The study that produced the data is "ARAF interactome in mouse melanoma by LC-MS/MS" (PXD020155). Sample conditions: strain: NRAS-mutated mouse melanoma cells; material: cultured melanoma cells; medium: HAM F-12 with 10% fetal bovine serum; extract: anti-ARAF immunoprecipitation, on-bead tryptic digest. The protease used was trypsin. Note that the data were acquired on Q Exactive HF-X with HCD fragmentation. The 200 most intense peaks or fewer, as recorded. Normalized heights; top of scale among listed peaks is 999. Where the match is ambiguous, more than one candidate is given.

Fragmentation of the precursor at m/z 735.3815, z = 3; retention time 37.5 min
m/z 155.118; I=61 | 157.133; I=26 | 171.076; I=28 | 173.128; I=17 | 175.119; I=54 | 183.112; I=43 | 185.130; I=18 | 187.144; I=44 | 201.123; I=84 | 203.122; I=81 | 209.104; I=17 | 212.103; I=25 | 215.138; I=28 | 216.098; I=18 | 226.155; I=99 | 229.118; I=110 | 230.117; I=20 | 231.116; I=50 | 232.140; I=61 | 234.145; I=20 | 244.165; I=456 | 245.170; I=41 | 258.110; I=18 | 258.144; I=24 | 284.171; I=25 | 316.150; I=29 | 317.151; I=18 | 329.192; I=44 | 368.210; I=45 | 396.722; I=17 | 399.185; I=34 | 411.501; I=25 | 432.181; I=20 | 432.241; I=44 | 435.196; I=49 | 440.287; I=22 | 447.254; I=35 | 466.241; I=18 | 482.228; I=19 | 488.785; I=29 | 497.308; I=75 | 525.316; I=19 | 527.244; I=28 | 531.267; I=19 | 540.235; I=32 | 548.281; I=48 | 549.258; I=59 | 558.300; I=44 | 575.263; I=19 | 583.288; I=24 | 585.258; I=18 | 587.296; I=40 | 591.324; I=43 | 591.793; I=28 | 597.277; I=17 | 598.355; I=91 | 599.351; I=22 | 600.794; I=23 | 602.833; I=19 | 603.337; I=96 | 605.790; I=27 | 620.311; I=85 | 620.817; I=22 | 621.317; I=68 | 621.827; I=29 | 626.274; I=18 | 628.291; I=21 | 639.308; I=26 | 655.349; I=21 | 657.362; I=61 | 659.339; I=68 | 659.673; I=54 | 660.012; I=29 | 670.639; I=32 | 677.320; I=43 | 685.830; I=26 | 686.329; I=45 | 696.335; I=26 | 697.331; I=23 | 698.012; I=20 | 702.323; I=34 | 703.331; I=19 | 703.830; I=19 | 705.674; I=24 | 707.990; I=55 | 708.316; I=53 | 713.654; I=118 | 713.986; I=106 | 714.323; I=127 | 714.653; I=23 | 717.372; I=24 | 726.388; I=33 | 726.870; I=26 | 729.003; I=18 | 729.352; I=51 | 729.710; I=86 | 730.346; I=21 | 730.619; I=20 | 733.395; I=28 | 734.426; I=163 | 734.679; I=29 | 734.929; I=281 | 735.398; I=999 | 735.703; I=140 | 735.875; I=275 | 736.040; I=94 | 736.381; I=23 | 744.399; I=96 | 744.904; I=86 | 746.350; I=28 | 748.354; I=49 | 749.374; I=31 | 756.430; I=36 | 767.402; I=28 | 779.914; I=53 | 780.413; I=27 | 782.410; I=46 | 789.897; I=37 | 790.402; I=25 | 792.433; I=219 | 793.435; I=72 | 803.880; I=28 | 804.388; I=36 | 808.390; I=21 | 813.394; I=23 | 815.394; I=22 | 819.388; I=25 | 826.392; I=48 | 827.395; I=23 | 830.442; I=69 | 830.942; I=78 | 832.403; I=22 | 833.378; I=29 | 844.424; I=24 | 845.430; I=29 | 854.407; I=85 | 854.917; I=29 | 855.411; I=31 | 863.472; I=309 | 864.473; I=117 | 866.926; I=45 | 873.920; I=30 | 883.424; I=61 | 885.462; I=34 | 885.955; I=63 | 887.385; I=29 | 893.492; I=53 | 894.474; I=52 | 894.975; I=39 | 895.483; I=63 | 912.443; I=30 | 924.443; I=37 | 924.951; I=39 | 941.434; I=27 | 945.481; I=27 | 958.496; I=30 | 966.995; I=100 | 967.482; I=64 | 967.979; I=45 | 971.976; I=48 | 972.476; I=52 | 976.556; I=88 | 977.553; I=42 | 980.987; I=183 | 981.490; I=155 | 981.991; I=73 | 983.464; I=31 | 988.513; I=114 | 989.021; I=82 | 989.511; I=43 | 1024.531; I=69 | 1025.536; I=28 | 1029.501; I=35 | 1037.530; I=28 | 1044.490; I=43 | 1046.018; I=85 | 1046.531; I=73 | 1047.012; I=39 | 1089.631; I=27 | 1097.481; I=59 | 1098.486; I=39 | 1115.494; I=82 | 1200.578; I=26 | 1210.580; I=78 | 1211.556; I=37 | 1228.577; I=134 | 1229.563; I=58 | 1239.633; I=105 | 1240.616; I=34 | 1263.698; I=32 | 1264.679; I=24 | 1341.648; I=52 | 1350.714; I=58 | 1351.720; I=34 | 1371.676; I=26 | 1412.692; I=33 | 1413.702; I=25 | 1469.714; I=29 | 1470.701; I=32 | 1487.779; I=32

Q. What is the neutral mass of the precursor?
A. The calculation (m/z − 1.00728) × 3 returns 2203.123 Da.

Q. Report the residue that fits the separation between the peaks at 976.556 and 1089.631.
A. The gap comes to 113.075. The residue that fits is leucine or isoleucine (L/I), residue mass 113.084.

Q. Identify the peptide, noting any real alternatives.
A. LDSTQTAHSSSLIAGHTGPVPK - secure, 99%

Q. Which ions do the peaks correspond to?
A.
- 201.12: a2
- 209.10: int AH
- 226.16: y2-H2O
- 229.12: b2
- 244.17: y2
- 245.17: y2 isotope
- 316.15: b3
- 368.21: y7^2+
- 396.72: y8^2+
- 399.19: b4-H2O
- 432.24: y9^2+
- 440.29: y4
- 488.79: y10^2+
- 497.31: y5
- 527.24: b5-H2O
- 598.36: y6
- 605.79: b12-H2O^2+
- 628.29: b6-H2O
- 659.34: y20^3+
- 659.67: y20^3+ isotope
- 660.01: y20^3+ 2nd isotope
- 729.71: parent-NH3^3+
- 744.40: y15^2+
- 744.90: y15^2+ isotope
- 779.91: y16^2+
- 780.41: y16^2+ isotope
- 792.43: y8
- 793.44: y8 isotope
- 803.88: b16^2+
- 804.39: b16^2+ isotope
- 830.44: y17^2+
- 830.94: y17^2+ isotope
- 854.41: b8
- 855.41: b8 isotope
- 863.47: y9
- 864.47: y9 isotope
- 873.92: b18-H2O^2+
- 885.46: y18-H2O^2+
- 885.96: y18-NH3^2+
- 894.47: y18^2+
- 894.98: y18^2+ isotope
- 895.48: y18^2+ 2nd isotope
- 941.43: b9
- 971.98: b20-H2O^2+
- 972.48: b20-H2O^2+ isotope
- 976.56: y10
- 977.55: y10 isotope
- 980.99: b20^2+
- 981.49: b20^2+ isotope
- 981.99: b20^2+ 2nd isotope
- 988.51: y20^2+
- 989.02: y20^2+ isotope
- 1029.50: b21^2+
- 1046.02: y21^2+
- 1089.63: y11
- 1097.48: b11-H2O
- 1098.49: b11-H2O isotope
- 1115.49: b11
- 1200.58: a12
- 1210.58: b12-H2O
- 1211.56: b12-NH3
- 1228.58: b12
- 1263.70: y13
- 1341.65: b13
- 1350.71: y14
- 1351.72: y14 isotope
- 1412.69: b14
- 1413.70: b14 isotope
- 1469.71: b15
- 1487.78: y15